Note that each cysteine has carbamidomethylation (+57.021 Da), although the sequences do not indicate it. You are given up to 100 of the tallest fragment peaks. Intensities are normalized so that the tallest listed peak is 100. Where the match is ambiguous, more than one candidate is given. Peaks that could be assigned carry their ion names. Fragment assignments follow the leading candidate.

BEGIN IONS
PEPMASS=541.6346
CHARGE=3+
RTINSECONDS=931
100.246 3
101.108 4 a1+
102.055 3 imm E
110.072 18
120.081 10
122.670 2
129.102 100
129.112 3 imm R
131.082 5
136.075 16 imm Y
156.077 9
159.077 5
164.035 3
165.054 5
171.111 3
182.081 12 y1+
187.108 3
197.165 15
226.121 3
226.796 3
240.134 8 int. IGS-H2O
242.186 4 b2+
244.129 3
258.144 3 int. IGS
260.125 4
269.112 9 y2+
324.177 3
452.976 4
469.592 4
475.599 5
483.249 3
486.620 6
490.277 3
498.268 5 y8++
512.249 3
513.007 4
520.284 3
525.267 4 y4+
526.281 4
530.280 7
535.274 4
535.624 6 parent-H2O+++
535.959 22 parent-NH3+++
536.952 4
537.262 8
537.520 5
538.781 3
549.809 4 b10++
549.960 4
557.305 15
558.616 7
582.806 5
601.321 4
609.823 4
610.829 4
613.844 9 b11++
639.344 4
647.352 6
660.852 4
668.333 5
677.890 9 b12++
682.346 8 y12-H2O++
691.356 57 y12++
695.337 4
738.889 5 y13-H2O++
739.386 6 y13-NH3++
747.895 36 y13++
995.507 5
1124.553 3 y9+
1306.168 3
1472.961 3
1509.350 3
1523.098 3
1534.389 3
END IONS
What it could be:
1. KIGSLEGKREQKSY | 99%
PTMs: none; Elemental formula: C70H119N21O23; Monoisotopic mass: 1621.8788 Da; Precursor mass error: +2.0 ppm; Matched intensity: 40%; Protein match: Phosphatidylinositol 3-kinase catalytic subunit type 3 (PIK3C3, Q8NEB9); Taxon: Homo sapiens; Measured neutral mass: 1621.882 Da; Residues whose order the peaks leave open: G3-L5, G7-E10

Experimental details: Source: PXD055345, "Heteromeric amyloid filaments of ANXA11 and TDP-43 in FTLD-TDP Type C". This one is from Homo sapiens. Experimental condition: material: prefrontal cortex, sarkosyl-insoluble filament extract; clinical group: FTLD-TDP type C; extract: sarkosyl-insoluble, chymotrypsin digest; fraction: 3. Protease: chymotrypsin. MS2 spectra: HCD, acquired on Q Exactive Plus.